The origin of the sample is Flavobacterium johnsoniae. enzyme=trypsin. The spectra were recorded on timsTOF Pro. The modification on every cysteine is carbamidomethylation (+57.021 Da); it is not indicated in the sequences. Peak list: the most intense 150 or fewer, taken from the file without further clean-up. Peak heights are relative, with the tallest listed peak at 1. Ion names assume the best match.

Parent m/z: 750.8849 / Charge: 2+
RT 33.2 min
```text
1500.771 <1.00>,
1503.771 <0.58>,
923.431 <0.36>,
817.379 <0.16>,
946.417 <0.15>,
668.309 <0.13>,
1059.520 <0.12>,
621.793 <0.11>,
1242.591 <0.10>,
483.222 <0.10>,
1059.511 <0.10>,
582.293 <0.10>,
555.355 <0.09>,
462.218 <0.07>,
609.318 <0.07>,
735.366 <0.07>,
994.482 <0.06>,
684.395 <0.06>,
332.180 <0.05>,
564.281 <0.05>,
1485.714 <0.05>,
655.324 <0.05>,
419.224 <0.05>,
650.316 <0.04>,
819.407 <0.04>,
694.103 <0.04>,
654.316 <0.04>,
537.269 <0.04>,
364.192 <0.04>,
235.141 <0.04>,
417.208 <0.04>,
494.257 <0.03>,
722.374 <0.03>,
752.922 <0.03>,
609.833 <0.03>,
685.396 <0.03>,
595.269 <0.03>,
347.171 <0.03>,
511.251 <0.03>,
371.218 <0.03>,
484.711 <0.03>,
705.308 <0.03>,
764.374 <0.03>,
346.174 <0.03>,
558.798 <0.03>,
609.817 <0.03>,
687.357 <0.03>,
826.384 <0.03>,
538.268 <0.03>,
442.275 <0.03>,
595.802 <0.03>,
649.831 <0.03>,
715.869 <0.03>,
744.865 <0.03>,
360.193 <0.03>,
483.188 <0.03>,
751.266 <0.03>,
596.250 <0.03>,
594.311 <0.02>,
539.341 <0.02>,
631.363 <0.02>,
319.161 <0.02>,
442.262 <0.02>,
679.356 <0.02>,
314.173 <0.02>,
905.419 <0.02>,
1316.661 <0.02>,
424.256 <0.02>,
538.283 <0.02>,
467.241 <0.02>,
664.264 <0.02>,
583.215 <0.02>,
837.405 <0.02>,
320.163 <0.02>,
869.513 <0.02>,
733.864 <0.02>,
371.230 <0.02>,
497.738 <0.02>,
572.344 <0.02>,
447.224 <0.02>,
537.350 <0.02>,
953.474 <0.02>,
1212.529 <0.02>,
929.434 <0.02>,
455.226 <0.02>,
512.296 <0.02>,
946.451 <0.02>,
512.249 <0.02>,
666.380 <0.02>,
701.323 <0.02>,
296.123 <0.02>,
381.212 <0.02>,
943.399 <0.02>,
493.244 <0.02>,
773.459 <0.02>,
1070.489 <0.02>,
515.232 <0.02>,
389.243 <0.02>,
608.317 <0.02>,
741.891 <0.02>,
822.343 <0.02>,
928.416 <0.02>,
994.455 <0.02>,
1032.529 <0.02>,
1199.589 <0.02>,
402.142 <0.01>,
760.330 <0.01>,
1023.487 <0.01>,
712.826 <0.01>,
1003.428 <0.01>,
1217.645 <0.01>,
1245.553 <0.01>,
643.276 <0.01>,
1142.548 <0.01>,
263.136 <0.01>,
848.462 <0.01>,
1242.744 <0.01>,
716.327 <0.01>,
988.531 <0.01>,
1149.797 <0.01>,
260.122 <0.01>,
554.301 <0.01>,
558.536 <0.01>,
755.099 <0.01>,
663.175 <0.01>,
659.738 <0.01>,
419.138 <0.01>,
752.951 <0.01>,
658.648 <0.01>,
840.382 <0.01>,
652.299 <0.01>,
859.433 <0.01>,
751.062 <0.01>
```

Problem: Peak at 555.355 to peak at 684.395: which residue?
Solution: The spacing comes out at 129.040. That corresponds to glutamate (E), residue mass 129.043.

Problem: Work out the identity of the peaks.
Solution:
  314.173 b3
  424.256 b4-H2O
  442.262 b4
  537.350 b5-H2O
  555.355 b5
  582.293 b10++
  594.311 y9++
  649.831 y10-H2O++
  650.316 y10-NH3++
  654.316 y5
  655.324 b11-NH3++
  666.380 b6-H2O
  684.395 b6
  685.396 b6 isotope
  741.891 prec-H2O++
  817.379 y6
  928.416 y7-H2O
  946.417 y7
  1032.529 b9-NH3
  1059.511 y8
  1316.661 y10
  1500.771 prec

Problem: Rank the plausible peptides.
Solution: {"AIEKLEYTTNYR": 0.99}